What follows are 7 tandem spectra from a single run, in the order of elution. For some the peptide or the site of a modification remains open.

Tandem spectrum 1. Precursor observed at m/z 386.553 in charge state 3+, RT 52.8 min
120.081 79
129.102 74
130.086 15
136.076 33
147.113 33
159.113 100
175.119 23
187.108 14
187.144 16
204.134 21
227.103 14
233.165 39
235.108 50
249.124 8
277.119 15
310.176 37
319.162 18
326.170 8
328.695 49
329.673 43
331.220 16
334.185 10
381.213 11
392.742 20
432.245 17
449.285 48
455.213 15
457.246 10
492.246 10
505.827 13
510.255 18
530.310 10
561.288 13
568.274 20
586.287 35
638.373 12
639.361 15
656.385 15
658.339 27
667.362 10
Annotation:
y1 +R 175.119
y4 +NIQ 530.310
y5 +H 667.362
y5^2 334.185
a2 187.144
Imm-Y 136.076
Likeliest peptide: TLYLHNIQR (0.40); alternatively LLRNC(+57.02)PSLGK (0.10)

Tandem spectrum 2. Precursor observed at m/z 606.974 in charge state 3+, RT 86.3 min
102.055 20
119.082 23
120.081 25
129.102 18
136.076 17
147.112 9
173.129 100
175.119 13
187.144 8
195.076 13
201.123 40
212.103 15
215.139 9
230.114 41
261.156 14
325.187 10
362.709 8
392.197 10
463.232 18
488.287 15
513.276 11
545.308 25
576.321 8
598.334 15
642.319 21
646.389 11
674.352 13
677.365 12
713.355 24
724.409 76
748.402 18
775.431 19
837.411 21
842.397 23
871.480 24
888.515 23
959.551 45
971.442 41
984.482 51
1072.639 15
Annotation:
y1 +K 147.112
y2 +N 261.156
y3 +M 392.197
y4 +A 463.232
y5 +I 576.321
y6 +T 677.365
y7 +A 748.402
b4 513.276
b5 +E 642.319
b6 +A 713.355
b7 +E 842.397
b8 +E 971.442
y1-18 129.102
Imm-E 102.055
Likeliest peptide: RQIDEAEEVATIAMNK with an M+1 precursor (0.99)
PTMs: none

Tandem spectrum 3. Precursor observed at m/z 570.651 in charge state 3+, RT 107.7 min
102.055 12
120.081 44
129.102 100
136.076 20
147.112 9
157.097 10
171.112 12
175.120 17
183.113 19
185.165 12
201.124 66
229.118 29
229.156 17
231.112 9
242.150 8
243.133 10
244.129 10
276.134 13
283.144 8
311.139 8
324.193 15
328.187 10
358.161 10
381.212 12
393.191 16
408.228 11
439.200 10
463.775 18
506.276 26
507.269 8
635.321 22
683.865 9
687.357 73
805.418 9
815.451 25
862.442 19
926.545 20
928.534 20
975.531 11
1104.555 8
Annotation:
y1 +R 175.120
y6 687.357
y7 +K 815.451
y7^2 408.228
y8 +I 928.534
y12^2 683.865
b2 +EV 229.118
b3-18 324.193
b4-18 381.212
a1 102.055
a2 201.124
internal LG 171.112
internal LGA 242.150
internal GAF 276.134
internal FY-28 283.144
internal FY 311.139
internal GAFY 439.200
Imm-F 120.081
Imm-Y 136.076
Likeliest peptide: EVLGAFYIKPNFPGR with an M+2 precursor (0.90)
PTMs: none

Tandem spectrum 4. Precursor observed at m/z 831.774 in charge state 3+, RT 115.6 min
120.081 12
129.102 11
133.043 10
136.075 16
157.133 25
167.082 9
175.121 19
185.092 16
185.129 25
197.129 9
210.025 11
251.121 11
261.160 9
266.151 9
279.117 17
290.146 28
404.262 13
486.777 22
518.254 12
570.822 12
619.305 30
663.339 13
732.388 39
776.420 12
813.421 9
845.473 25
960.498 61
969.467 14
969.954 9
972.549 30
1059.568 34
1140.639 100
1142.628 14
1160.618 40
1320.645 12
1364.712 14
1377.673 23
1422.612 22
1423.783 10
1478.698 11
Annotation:
y1 +R 175.121
y3 +KT 404.262
y6 +SGD 663.339
y7 +I 776.420
y9 +PV 972.549
y9^2 486.777
y11 +PA 1140.639
y11^2 570.822
y14 +PSV 1423.783
y16^2 +DS 813.421
b2-18 185.092
internal PAP 266.151
Imm-F 120.081
Imm-Y 136.075
Likeliest peptide: TTAGYIFLDSPSVPAPVISGDKTR with an M+1 precursor (0.90)
PTMs: none

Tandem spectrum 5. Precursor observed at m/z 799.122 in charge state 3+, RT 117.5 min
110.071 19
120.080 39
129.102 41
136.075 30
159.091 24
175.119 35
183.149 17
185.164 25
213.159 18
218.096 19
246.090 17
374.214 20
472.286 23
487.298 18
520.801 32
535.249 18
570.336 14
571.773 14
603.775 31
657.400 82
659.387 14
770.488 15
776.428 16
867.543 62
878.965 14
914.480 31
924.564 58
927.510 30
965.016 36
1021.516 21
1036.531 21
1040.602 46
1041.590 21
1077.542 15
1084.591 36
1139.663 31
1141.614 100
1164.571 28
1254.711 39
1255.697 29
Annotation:
y1 +R 175.119
y3 +AQ 374.214
y4 +L 487.298
y6 +GL 657.400
y7 +I 770.488
y8 +P 867.543
y9 +G 924.564
y10 +C(+57.02) 1084.591
y11 +G 1141.614
y12 +I 1254.711
b8 927.510
b9 +L 1040.602
b9^2 520.801
b10 +V 1139.663
b10^2 570.336
internal VL-28 185.164
internal VL 213.159
Likeliest peptide: LKVKDEDVLVIGC(+57.02)GPIGLLAQR with an M+2 precursor (0.98)
PTMs: carbamidomethylation on C13

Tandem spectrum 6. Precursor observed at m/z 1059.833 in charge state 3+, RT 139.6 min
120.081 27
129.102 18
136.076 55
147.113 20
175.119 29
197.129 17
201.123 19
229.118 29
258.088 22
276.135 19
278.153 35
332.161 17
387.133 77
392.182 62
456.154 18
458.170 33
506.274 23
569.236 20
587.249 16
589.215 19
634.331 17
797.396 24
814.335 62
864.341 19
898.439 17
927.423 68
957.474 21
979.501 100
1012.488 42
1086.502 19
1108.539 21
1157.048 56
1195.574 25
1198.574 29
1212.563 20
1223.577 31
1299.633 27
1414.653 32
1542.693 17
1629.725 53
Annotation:
y1 +R 175.119
y8 979.501
y9 +E 1108.539
y10 +S 1195.574
b7 814.335
b8 +I 927.423
Imm-Y 136.076
Likeliest peptide: STHEDMLIPVVGTLQ(+0.98)EC(+57.02)ASEPSYC(+57.02)LAIR (0.45); alternatively STHEDMLIPVVGTLQEC(+57.02)ASEPSYC(+57.02)LAIR with an M+1 precursor (0.15)

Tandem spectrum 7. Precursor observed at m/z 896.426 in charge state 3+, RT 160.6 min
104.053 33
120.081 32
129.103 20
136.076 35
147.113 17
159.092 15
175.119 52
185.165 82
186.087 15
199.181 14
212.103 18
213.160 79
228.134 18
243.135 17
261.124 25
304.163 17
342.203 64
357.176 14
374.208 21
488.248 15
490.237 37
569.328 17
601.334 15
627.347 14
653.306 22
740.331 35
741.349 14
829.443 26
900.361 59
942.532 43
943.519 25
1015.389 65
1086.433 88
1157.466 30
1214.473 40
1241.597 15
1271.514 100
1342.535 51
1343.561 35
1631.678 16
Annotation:
y1 +R 175.119
y2 +E 304.163
y3 +W 490.237
y4 +Y 653.306
y5 +S 740.331
y6 +C(+57.02) 900.361
y7 +D 1015.389
y8 +A 1086.433
y9 +A 1157.466
y10 +G 1214.473
y11 +G 1271.514
y12 +A 1342.535
y15 +GTM 1631.678
b2 +VI 213.160
b3 +E 342.203
b5 +IN 569.328
b7 +PY 829.443
b8 +L 942.532
a2 185.165
internal AGG 186.087
internal NP 212.103
internal IN 228.134
internal IE 243.135
internal PY 261.124
internal EIN 357.176
internal PYL 374.208
internal INPY 488.248
Imm-M 104.053
Imm-Y 136.076
Imm-W 159.092
Likeliest peptide: VIEINPYLLGTMAGGAADC(+57.02)SYWER with an M+1 precursor (0.99)
PTMs: carbamidomethylation on C19

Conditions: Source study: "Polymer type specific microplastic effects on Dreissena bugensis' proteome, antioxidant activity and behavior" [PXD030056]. Origin (species): Dreissena rostriformis bugensis. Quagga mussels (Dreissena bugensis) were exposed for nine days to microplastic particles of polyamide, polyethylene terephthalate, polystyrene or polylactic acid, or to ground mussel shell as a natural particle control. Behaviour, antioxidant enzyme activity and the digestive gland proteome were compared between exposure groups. Sample details: material: digestive gland. The peptides come from proteins digested with trypsin. The measurements were made on Q Exactive HF-X.